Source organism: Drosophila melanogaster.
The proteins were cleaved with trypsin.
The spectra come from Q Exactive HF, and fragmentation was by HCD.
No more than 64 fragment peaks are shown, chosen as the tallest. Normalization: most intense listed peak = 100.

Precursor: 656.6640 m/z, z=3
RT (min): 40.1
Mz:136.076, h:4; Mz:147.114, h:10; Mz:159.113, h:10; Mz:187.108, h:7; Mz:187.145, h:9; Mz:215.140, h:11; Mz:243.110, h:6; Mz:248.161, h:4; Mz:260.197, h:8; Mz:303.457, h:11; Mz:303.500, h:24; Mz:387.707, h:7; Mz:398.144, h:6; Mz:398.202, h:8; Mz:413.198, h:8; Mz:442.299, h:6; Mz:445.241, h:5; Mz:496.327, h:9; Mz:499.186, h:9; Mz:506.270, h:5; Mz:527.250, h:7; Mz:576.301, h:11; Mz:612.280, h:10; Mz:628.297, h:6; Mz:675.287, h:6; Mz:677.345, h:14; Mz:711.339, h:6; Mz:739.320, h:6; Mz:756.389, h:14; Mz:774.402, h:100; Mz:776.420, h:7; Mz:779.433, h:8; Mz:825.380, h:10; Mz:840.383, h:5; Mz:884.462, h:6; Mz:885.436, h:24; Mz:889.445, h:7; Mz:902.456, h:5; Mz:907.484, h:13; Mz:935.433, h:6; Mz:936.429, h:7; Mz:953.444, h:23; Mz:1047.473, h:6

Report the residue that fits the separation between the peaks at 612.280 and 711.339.
Observed difference: 99.059. Matching residue: valine (V). Residue mass: 99.068.

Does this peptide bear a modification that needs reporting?
Yes, this peptide carries oxidation on M5.

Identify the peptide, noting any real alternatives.
ITSYM[+15.9949]VNQLQPTAQETK [high]

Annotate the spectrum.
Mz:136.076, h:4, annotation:imm Y; Mz:147.114, h:10, annotation:y1; Mz:159.113, h:10, annotation:n/a; Mz:187.108, h:7, annotation:n/a; Mz:187.145, h:9, annotation:a2; Mz:215.140, h:11, annotation:b2; Mz:243.110, h:6, annotation:int NQ; Mz:248.161, h:4, annotation:y2; Mz:260.197, h:8, annotation:n/a; Mz:303.457, h:11, annotation:n/a; Mz:303.500, h:24, annotation:n/a; Mz:387.707, h:7, annotation:y7(2+); Mz:398.144, h:6, annotation:n/a; Mz:398.202, h:8, annotation:int QPTA; Mz:413.198, h:8, annotation:n/a; Mz:442.299, h:6, annotation:n/a; Mz:445.241, h:5, annotation:n/a; Mz:496.327, h:9, annotation:n/a; Mz:499.186, h:9, annotation:int TSYM[+15.9949]; Mz:506.270, h:5, annotation:n/a; Mz:527.250, h:7, annotation:int PTAQE; Mz:576.301, h:11, annotation:y5; Mz:612.280, h:10, annotation:b5; Mz:628.297, h:6, annotation:int PTAQET; Mz:675.287, h:6, annotation:n/a; Mz:677.345, h:14, annotation:y6; Mz:711.339, h:6, annotation:b6; Mz:739.320, h:6, annotation:n/a; Mz:756.389, h:14, annotation:y7-18; Mz:774.402, h:100, annotation:y7; Mz:776.420, h:7, annotation:n/a; Mz:779.433, h:8, annotation:n/a; Mz:825.380, h:10, annotation:b7; Mz:840.383, h:5, annotation:n/a; Mz:884.462, h:6, annotation:y8-18; Mz:885.436, h:24, annotation:y8-17; Mz:889.445, h:7, annotation:b8-64; Mz:902.456, h:5, annotation:y8; Mz:907.484, h:13, annotation:n/a; Mz:935.433, h:6, annotation:b8-18; Mz:936.429, h:7, annotation:b8-17; Mz:953.444, h:23, annotation:b8; Mz:1047.473, h:6, annotation:n/a

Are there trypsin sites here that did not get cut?
None were missed.

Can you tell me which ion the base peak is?
The annotation at m/z 774.402 is y7, which stands for the last 7 residues (PTAQETK), charge 1+.

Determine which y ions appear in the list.
y1, y2, y5, y6, y7 and y8.